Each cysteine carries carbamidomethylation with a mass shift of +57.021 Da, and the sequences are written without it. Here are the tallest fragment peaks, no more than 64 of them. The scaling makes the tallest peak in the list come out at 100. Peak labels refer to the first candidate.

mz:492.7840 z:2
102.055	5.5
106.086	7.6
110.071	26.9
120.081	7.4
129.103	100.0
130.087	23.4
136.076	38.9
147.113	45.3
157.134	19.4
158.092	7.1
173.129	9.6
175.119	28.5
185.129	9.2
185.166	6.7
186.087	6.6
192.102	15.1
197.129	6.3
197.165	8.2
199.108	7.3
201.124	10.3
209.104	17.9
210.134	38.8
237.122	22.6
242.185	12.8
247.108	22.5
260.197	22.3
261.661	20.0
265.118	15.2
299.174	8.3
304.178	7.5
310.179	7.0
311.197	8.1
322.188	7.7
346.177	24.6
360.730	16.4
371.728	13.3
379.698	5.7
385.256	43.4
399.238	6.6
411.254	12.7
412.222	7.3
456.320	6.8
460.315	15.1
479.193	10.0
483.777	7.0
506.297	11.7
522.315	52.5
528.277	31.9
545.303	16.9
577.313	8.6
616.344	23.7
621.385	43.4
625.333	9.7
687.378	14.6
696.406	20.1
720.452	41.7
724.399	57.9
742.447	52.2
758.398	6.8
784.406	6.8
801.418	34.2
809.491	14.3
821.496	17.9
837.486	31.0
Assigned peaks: 522.315 [y4]; 621.385 [y5]; 385.256 [y3]; 720.452 [y6]; 136.076 [immonium Y]; 175.119 [y1]; 110.071 [immonium H]; 346.177 [b3-H2O]; 237.122 [a2]; 247.108 [b2-H2O]; 261.661 [y4^2]; 821.496 [y7]; 360.730 [y6^2]; 265.118 [b2]; 411.254 [y7^2]; 311.197 [y5^2]; 158.092 [y1-NH3]; 483.777 [p-H2O^2]
ID: YTVVHPIR
Posterior probability: 99%
Modified residues: none | Molecular formula: C46H73N13O11 | Calculated monoisotopic mass: 983.5553 Da | Matched intensity: 36% | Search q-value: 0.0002 | Taxon: Vibrio cholerae

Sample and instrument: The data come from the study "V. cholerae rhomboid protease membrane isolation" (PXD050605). The sample was obtained from Vibrio cholerae O1 biovar El Tor str. N16961. The sample: strain: N16961; material: membrane fraction; fraction: gel band 10. Digestion of the proteins employed trypsin. Spectrometer: Orbitrap Fusion Lumos.